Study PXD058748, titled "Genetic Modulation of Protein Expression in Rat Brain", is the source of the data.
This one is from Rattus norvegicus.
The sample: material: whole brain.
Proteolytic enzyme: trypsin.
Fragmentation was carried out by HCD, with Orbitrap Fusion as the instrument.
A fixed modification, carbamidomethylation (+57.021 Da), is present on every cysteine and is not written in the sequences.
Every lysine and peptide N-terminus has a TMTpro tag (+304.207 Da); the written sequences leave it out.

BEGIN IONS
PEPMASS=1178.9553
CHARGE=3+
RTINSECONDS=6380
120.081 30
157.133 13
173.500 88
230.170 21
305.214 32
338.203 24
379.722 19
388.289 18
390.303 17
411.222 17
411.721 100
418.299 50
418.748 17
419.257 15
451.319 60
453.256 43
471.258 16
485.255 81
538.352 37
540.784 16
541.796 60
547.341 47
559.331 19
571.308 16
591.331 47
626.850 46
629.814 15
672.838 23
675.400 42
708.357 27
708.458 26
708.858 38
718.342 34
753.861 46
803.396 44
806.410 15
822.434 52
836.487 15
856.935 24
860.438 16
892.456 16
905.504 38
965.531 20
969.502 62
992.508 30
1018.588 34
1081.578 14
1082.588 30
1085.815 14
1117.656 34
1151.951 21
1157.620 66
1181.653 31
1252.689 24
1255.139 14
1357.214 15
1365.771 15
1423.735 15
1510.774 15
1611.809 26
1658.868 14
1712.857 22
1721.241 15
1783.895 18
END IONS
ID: LEQM[Oxidation]FLVALADTVATTSTELDENRDK, 99%
Modified residues: oxidation on M4 | Theoretical neutral mass: 3533.8420 Da | Mass error: +0.6 ppm | Intensity explained: 47% | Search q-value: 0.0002 | Organism: Rattus norvegicus | Observed mass: 3533.844 Da | Order not fixed by the main ion series: A10-D11, T12-V13, T18-L20, N23-D25
What each peak is:
1157.620	precursor-CH4SO+++
969.502	b5+
451.319	y1+
822.434	b4+
418.299	b1+
547.341	b2+
675.400	b3+
905.504	b5-CH4SO+
1117.656	b7-CH4SO+
1018.588	b6-CH4SO+
305.214	cleaved tag
1181.653	b7+
1082.588	b6+
992.508	y15++
120.081	F immonium
1611.809	y11+
856.935	y12++
1252.689	b8+
1712.857	y12+
965.531	y5+
1783.895	y13+
390.303	a1+
418.748	y4++
540.784	y6++
892.456	y13++
836.487	y4+
1423.735	y9+
1510.774	y10+
1365.771	b9+
806.410	y11++
1357.214	y22++